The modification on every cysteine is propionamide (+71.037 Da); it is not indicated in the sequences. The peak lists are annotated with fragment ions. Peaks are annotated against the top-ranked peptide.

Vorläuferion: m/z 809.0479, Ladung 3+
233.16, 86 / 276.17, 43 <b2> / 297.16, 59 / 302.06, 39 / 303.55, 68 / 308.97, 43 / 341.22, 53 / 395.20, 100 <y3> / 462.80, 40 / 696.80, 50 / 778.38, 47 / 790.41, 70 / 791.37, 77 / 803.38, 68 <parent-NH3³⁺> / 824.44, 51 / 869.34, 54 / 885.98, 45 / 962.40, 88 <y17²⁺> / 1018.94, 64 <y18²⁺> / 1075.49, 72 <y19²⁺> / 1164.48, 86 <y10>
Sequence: KFLLDGDEVIMTGHCQGDGYR
Match probability: 90%
Also possible: none
PTMs: only the fixed ones
Calculated monoisotopic mass: 2424.1202 Da
Error: +0.7 ppm
Bond coverage: 5 of 20
From protein: Fumarylacetoacetase (FAH, A5PKH3)
Protein positions: 382-402
Organism: Bos taurus
Order taken from the database: K1-F2, D5-M11, T12-D18, G19-R21

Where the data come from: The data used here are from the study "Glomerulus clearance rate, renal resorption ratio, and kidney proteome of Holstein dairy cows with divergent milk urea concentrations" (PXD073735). Source species: Bos taurus. The sample: strain: German Holstein; material: kidney cortex and medulla; medium: total mixed ration, 15% crude protein. Proteins were cut into peptides with trypsin. Which instrument? Q Exactive HF.